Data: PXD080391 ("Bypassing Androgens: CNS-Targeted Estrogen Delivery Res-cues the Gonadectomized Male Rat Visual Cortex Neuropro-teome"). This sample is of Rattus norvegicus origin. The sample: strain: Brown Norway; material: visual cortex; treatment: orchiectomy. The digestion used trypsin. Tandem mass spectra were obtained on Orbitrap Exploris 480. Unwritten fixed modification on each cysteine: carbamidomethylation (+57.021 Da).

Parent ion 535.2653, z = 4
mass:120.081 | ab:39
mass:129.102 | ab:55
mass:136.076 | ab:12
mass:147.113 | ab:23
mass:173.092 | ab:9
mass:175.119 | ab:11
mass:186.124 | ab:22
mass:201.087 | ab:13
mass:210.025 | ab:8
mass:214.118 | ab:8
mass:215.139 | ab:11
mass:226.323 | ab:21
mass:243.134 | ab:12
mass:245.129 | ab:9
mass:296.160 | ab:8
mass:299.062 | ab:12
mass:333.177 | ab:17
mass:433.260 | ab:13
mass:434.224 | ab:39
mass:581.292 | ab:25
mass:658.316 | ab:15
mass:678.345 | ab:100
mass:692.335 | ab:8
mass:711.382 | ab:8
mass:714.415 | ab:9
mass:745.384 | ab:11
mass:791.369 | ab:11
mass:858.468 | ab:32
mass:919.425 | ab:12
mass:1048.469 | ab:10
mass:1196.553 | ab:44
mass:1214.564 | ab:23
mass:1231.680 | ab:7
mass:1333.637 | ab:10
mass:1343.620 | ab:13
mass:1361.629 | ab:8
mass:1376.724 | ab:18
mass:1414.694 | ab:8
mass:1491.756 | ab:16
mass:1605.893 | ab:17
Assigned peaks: 147.113 y1 +K | 333.177 y3 +GE | 434.224 y4 +T | 581.292 y5 +F | 678.345 y6 +P | 201.087 b2 +EA | 1214.564 b10 | 1361.629 b11 +F | 129.102 y1-18 | 296.160 b3-18 | 1196.553 b10-18 | 1343.620 b11-18 | 173.092 a2 | 1333.637 a11 | 215.139 LE-28 internal | 243.134 LE internal | 245.129 PF internal | 120.081 F immonium
Peptide call: EALEQKDREDFVPFTGEK
ID confidence: 90%
PTMs: none
Monoisotopic mass: 2137.0328 Da
Share of listed intensity explained: 61%
Source protein: Tropomodulin-2 (Tmod2, P70566)
Observed mass: 2137.032 Da